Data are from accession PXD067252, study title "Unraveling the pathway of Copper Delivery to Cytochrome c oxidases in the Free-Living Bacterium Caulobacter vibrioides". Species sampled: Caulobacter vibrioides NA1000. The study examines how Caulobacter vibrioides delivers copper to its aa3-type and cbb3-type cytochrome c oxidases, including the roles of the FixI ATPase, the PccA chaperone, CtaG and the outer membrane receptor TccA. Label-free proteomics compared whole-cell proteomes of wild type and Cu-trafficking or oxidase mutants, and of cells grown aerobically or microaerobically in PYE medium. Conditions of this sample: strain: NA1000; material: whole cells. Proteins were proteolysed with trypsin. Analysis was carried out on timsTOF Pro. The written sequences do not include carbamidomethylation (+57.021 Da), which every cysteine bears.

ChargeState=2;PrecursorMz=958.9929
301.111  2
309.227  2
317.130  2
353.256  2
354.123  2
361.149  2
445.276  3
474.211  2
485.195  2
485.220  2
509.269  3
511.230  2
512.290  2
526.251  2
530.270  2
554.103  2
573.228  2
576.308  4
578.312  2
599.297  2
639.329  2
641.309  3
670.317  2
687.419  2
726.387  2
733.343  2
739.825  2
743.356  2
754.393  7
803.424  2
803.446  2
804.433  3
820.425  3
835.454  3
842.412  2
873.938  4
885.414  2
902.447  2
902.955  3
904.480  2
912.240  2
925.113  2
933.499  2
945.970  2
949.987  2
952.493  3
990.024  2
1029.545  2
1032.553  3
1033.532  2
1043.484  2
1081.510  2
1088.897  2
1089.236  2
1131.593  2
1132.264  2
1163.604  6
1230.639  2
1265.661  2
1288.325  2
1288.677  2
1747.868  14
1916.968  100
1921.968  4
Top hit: LGPLGCGVMTGAGAVMNALK
Probability: 0.90
Precursor error: +1.6 ppm; Explained intensity: 54%; Bonds covered: 8 of 19; Source protein: Aryl-alcohol dehydrogenase (CCNA_02479, A0A0H3C967); Residues: 163-182
Ion assignments: y4 = 445.276, y5 = 576.308, y8 = 803.446, y11 = 1032.553, y12 = 1163.604, y18++ = 873.938, y19++ = 902.447, b8 = 754.393, b11 = 1043.484, p-H2O++ = 949.987, p = 1916.968, y19++ 13C = 902.955